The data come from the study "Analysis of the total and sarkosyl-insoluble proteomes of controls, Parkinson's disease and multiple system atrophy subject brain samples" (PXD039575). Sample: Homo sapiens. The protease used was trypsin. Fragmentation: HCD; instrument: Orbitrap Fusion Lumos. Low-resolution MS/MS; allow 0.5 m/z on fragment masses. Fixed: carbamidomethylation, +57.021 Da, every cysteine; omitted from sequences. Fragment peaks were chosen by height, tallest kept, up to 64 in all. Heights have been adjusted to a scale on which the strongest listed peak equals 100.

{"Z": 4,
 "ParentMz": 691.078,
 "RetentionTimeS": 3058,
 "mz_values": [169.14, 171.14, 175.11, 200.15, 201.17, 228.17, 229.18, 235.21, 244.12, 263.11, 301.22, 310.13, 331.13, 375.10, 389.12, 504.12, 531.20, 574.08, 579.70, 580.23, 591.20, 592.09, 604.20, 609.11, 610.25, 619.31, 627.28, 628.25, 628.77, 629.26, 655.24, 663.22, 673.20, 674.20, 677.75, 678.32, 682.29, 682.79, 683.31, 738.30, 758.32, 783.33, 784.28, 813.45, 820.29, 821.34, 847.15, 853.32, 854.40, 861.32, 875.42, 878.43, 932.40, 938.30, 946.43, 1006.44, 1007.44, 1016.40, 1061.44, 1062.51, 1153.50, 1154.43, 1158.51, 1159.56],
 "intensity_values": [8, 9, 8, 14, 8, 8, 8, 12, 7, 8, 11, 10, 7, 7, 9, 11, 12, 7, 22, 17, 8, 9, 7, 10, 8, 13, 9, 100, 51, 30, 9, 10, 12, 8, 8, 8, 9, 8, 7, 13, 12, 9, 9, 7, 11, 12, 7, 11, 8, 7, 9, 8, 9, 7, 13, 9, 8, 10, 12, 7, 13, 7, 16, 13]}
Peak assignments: [(175.11, "y1"), (875.42, "y7"), (946.43, "y8"), (1061.44, "y9"), (531.20, "y9++"), (1158.51, "y10"), (579.70, "y10++"), (628.25, "y11++"), (677.75, "y12++"), (263.11, "b2"), (853.32, "b7"), (1016.40, "b8"), (591.20, "y5-H2O"), (619.31, "y11-H2O++"), (738.30, "y6 or b6"), (1062.51, "y9 iso1"), (1159.56, "y10 iso1")]
Candidate: VYSPYQDYYEVVPPN(deam)AHEATYVR [tentative, 40%]
Observed mass: 2760.283 Da